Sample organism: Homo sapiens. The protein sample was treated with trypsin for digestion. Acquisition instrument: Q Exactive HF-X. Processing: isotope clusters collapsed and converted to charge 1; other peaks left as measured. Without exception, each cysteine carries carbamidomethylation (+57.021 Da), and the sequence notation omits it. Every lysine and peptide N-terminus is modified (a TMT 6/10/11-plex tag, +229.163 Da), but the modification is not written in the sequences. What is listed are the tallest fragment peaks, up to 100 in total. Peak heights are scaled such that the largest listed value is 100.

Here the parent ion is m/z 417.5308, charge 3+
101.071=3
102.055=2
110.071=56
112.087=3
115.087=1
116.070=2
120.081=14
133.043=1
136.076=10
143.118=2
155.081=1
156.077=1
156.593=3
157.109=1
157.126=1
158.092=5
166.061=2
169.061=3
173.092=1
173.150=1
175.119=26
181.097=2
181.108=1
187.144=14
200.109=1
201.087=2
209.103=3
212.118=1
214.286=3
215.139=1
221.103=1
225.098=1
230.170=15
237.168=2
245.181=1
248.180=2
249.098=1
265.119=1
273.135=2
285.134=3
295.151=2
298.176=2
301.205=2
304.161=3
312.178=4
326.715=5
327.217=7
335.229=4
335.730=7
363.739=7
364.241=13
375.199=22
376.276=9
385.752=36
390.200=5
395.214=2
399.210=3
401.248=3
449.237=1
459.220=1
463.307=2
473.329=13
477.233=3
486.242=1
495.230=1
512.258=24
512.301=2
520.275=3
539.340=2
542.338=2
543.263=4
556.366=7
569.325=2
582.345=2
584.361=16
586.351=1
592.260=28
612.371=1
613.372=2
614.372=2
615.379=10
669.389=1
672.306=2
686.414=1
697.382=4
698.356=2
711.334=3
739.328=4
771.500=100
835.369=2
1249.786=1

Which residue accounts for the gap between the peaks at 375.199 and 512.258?
The two peaks differ by 137.059; this matches histidine (H), residue mass 137.059.

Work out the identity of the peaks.
ion	m/z
y(1) +R	175.119
y(2) +E	304.161
y(3) +A	375.199
y(4) +H	512.258
b(1) +C	390.200
b(2) +S	477.233
b(3) +D	592.260
b(4) +F	739.328
y(1)-H2O	157.109
y(1)-NH3	158.092
y(4)-NH3	495.230
b(2)-H2O	459.220
a(2)	449.237
a(4)	711.334
E immonium	102.055
H immonium	110.071
R-NH3 immonium	112.087
F immonium	120.081
C(cam) immonium	133.043
tag ion	230.170

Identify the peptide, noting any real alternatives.
CSDFHAER, almost certain

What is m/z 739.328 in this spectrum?
The ion observed at m/z 739.328 is b(4). It represents the first 4 residues (CSDF), charge 1+.

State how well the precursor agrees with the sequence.
theoretical_mz=417.5310; error=-0.6 ppm.